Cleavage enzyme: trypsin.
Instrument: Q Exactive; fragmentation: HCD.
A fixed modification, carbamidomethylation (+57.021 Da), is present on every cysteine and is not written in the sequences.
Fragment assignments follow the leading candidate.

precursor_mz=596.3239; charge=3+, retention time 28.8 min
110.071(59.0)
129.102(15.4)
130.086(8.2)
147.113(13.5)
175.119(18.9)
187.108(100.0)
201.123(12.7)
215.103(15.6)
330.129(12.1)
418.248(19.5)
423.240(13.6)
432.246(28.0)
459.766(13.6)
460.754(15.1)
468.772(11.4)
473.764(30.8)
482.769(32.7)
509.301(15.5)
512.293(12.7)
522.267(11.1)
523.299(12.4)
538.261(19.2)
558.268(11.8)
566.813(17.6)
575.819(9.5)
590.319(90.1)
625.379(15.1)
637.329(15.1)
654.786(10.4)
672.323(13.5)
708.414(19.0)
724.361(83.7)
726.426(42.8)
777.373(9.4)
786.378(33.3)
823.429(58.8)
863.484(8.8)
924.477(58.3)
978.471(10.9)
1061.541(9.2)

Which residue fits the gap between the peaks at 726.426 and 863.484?
Here the gap is 137.058, a match for histidine (H) with its residue mass of 137.059.

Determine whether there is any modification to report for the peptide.
No, nothing to report.

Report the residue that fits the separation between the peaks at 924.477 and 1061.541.
Gap 137.064: histidine (H), residue mass 137.059.

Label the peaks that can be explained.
{"H immonium": 110.07, "y1": 175.12, "int(VS)": 187.11, "int(TV)": 201.12, "b7-H2O++": 423.24, "b7++": 432.25, "b8-H2O++": 473.76, "b8++": 482.77, "b4": 512.29, "y9-H2O++": 522.27, "b9-H2O++": 523.30, "y4": 538.26, "b10-H2O++": 566.81, "b10++": 575.82, "precursor-H2O+++": 590.32, "b5": 625.38, "y5": 637.33, "b6-H2O": 708.41, "y6": 724.36, "b6": 726.43, "y7": 823.43, "b7": 863.48, "y8": 924.48, "y9": 1061.54}

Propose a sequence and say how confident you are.
1) LRNQITHTVSVFSER (99%)

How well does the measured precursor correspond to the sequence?
Error in ppm: +0.7 (calculated m/z 596.3235).